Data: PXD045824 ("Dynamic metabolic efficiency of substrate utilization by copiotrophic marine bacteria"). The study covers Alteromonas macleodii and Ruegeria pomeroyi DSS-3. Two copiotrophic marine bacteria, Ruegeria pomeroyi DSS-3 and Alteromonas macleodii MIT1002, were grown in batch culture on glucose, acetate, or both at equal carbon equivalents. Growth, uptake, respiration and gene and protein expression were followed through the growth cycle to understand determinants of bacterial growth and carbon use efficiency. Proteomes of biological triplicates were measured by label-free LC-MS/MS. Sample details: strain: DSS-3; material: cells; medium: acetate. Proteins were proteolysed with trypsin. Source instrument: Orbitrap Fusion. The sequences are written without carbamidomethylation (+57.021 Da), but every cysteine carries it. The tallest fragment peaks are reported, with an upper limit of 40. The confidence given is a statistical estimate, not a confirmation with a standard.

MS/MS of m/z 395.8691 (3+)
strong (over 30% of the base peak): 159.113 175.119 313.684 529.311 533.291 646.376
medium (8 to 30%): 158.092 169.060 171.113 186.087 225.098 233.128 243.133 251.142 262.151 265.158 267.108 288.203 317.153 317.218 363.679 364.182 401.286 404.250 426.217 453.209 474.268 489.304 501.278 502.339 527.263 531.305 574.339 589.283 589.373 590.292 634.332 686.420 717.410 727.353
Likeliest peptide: SVHEPM[Oxidation]ATGLK
Estimated confidence: 90%
Modifications: oxidation on M6 | Bond coverage: 3 of 10 | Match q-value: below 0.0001 | Protein match: ATP synthase subunit alpha (atpA, Q5LNN9) | Residues: 141-151 | Species: Ruegeria pomeroyi | Observed mass: 1184.585 Da
Assigned peaks: 159.113 y3 2+, 317.218 y3, 453.209 b4, 489.304 y5